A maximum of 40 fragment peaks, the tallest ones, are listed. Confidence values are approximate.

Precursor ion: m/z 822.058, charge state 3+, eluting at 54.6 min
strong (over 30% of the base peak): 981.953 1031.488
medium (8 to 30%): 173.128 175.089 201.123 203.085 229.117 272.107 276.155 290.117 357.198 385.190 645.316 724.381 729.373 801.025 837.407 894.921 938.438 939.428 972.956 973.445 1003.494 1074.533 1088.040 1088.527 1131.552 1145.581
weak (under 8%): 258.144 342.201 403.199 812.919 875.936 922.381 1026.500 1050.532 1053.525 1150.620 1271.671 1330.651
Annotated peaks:
276.155	y2 +EK
1271.671	y10
729.373	y12++ +GE
837.407	y14++ +SE
894.921	y15++ +D
938.438	y16++ +S
981.953	y17++ +S
1031.488	y18++ +V
1088.040	y19++ +L
1131.552	y20++ +S
203.085	b2 +AM
290.117	b3 +S
403.199	b4 +L
258.144	y2-H2O
972.956	y17-H2O++
973.445	y17-NH3++
272.107	b3-H2O
385.190	b4-H2O
175.089	a2
173.128	int. SL-CO
201.123	int. SL
Matches:
1. AMSLVSSDSEGEQNELRNLQEK - high
Modifications: none
Monoisotopic mass: 2463.1547 Da
Backbone bonds with an ion: 10 of 21
Protein: Inositol 1,4,5-trisphosphate-gated calcium channel ITPR1 (Itpr1, P11881)
Position in protein: 2679-2700
Protein's organism: Mus musculus
Order not fixed by the main ion series: A1-M2, S9-E10, G11-E12, Q13-Q20, E21-K22

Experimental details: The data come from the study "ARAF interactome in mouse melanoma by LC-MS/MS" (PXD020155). Organism(s): Mus musculus. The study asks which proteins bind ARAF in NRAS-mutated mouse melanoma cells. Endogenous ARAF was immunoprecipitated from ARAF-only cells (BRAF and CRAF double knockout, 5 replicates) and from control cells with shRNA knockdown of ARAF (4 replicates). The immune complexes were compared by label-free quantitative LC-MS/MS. Conditions of this sample: strain: NRAS-mutated mouse melanoma cells; material: cultured melanoma cells; medium: HAM F-12 with 10% fetal bovine serum; extract: anti-ARAF immunoprecipitation, on-bead tryptic digest. Protease for the digest: trypsin. Instrument used: Q Exactive HF-X. Fragmentation used: HCD.